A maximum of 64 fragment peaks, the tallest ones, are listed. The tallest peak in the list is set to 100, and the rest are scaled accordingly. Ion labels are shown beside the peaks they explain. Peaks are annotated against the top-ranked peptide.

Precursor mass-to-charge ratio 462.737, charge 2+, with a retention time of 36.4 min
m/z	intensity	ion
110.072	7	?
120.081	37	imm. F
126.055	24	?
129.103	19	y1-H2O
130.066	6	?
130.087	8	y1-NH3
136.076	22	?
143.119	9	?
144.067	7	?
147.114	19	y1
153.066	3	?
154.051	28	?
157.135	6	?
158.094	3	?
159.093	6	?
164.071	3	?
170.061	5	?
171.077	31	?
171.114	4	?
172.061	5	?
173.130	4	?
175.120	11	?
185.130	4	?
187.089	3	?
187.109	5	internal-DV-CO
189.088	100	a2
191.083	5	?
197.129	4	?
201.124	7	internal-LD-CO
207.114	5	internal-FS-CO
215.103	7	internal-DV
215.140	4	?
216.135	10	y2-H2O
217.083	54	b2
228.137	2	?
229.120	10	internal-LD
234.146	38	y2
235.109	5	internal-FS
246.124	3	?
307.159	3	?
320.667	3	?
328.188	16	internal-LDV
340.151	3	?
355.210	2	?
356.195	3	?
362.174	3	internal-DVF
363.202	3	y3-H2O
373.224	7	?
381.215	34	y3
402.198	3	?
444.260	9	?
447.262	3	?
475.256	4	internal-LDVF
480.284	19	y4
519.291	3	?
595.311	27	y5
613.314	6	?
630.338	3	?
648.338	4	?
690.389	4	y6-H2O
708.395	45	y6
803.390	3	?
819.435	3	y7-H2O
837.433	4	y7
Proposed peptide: SELDVFSK
How sure: almost certain, 99%
Also possible: none
Matched intensity: 65%; Measured neutral mass: 923.459 Da

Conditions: The proteins underwent trypsin digestion. Frag. method: HCD.